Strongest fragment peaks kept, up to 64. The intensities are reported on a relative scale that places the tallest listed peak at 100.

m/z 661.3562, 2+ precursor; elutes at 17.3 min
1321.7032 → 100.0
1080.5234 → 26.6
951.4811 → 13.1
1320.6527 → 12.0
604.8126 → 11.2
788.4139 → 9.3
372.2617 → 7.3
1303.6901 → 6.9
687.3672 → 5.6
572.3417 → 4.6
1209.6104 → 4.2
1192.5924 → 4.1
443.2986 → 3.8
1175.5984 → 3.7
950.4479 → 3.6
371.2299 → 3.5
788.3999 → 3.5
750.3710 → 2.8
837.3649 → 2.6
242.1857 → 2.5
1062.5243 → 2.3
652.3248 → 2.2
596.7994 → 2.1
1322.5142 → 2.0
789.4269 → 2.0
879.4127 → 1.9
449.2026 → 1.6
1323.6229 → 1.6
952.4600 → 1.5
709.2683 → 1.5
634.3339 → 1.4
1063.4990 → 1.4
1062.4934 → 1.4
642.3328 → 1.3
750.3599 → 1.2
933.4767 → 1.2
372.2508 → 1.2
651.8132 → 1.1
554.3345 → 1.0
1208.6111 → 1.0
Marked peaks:
372.2617: y3
443.2986: y4
572.3417: y5
687.3672: y6
788.4139: y7
951.4811: y8
1080.5234: y9
1208.6111: y10
604.8126: y10²⁺
242.1857: b2
371.2299: b3
750.3710: b6
879.4127: b7
950.4479: b8
1175.5984: b10
554.3345: y5-H2O
933.4767: y8-H2O
1063.4990: y9-NH3
1321.7032: precursor
Proposed sequence: LKQ[+0.9840]YTDEAPKK
Confidence: 99%
Monoisotopic mass: 1320.6925 Da
Matched intensity: 78%
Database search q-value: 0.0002
From protein: OmpH family outer membrane protein (D1631_04805, A0A3M7LE65)
Residues: 69-79
Taxon: Chryseobacterium nematophagum
Measured neutral mass: 1320.698 Da

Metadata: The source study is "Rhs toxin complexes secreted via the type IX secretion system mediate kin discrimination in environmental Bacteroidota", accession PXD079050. Taxonomy: Chryseobacterium nematophagum. Experimental condition: material: culture supernatant (secreted proteins); time: overnight culture; extract: TCA precipitation. Digestion: trypsin. Measurements were performed with timsTOF HT as the instrument.